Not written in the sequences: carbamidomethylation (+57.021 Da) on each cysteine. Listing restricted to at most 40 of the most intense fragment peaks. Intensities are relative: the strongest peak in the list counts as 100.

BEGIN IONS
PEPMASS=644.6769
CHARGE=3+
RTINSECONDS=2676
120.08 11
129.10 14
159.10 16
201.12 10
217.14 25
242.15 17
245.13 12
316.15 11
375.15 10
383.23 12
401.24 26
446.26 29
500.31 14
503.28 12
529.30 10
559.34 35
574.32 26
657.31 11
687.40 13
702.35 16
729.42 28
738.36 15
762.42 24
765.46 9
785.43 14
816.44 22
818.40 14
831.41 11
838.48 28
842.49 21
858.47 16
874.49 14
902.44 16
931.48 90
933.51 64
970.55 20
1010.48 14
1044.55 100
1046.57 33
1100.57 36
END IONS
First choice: VSTLVVTDAGDSDILKLDA
Probability correct: 0.90
PTMs: none
Formula: C83H142N20O32
Monoisotopic mass: 1931.0099 Da
Error: -0.5 ppm
Share of listed intensity explained: 14%
Cleavages seen: 5 of 18
Stretches of unproven order: V1-L4, V6-D11, S12-I14, K16-A19
Assignments: y5 559.34, y4 446.26, b4 401.24, b5 500.31, y8 874.49, b4-H2O 383.23

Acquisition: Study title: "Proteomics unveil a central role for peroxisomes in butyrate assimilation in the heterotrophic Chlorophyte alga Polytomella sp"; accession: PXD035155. Sampled organism(s): Polytomella sp. SAG 198.80. Sample conditions: strain: SAG 198.80; material: cells; medium: HBP medium with butyrate (1 gC/L); time: exponential growth phase. Digestion enzyme: trypsin. Instrument: Q Exactive HF.